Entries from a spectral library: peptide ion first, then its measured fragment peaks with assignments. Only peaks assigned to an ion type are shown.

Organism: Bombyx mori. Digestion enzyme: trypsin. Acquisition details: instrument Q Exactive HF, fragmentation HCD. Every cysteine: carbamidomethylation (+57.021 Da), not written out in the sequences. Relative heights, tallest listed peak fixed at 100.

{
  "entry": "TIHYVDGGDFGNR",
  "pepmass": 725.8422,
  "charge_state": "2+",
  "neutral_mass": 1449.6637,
  "mzs": [120.081, 136.076, 158.093, 175.119, 187.144, 215.139, 273.135, 301.130, 334.188, 352.199, 493.253, 515.265, 614.330, 618.775, 716.835, 722.323, 729.362, 837.349, 936.418, 1099.482, 1236.542],
  "intensities": [18.2, 52.7, 8.3, 30.7, 28.9, 12.1, 28.9, 33.1, 9.9, 67.8, 41.4, 14.9, 8.9, 86.2, 7.4, 55.3, 8.3, 52.5, 87.6, 100.0, 17.6],
  "assignment": ["imm F", "imm Y", "y1-NH3", "y1", "a2", "b2", "internal-HY-CO", "internal-HY", "b3-H2O", "b3", "y4", "b4", "b5", "y11 2+", "parent-H2O 2+", "y7", "b6", "y8", "y9", "y10", "y11"]
}
Assignment confidence: 99%

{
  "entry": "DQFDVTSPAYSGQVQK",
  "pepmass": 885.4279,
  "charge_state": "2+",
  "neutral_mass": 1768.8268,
  "mzs": [120.081, 129.103, 130.087, 136.076, 147.113, 227.067, 244.094, 391.163, 506.189, 559.322, 605.259, 646.355, 706.304, 775.328, 793.338, 809.422, 876.426, 977.510, 1064.543, 1165.590, 1264.667, 1379.689],
  "intensities": [46.7, 38.2, 10.1, 33.5, 15.7, 14.6, 77.2, 13.1, 28.6, 11.5, 21.7, 22.6, 13.9, 14.8, 12.2, 14.8, 10.6, 100.0, 52.0, 68.7, 12.5, 14.7],
  "assignment": ["imm F", "y1-H2O", "y1-NH3", "imm Y", "y1", "b2-NH3", "b2", "b3", "b4", "y5", "b5", "y6", "b6", "b7-H2O", "b7", "y7", "parent-H2O 2+", "y9", "y10", "y11", "y12", "y13"]
}
Assignment confidence: 99%

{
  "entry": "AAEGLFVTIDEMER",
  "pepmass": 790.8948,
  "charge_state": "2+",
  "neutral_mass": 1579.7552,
  "mzs": [120.081, 143.082, 143.118, 169.061, 171.113, 173.092, 175.119, 183.113, 187.072, 201.088, 201.124, 258.109, 272.125, 300.156, 318.182, 329.147, 371.193, 414.236, 435.203, 442.231, 561.307, 564.246, 589.299, 679.273, 688.370, 893.406, 992.474, 1139.543, 1252.628, 1309.650, 1438.695],
  "intensities": [40.4, 45.9, 5.9, 3.7, 5.6, 5.1, 17.8, 3.9, 9.8, 8.5, 3.5, 9.2, 9.5, 6.2, 5.2, 14.7, 5.3, 19.5, 6.3, 16.9, 5.7, 17.8, 12.2, 19.1, 10.4, 85.5, 68.9, 100.0, 9.8, 20.5, 4.1],
  "assignment": ["imm F", "b2", "internal-GL-CO", "internal-EG-H2O", "internal-GL", "internal-AE-CO", "y1", "internal-VT-H2O", "internal-EG", "internal-AE", "internal-VT", "internal-AEG", "b3", "internal-EGL", "internal-GLF", "b4", "internal-AEGL", "a5", "y3", "b5", "a6", "y4", "b6", "y5", "b7", "y7", "y8", "y9", "y10", "y11", "y12"]
}
Assignment confidence: 99%

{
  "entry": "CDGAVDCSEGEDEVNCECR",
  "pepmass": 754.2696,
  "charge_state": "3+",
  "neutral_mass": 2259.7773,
  "mzs": [133.043, 158.093, 175.119, 335.151, 404.124, 503.193, 624.224, 738.266, 837.332, 966.374, 1081.402, 1267.471],
  "intensities": [22.4, 19.7, 67.5, 20.2, 36.7, 29.9, 33.4, 100.0, 41.1, 20.8, 28.5, 21.8],
  "assignment": ["a1", "y1-NH3", "y1", "y2", "b4", "b5", "y4", "y5", "y6", "y7", "y8", "y10"]
}
Assignment confidence: 99%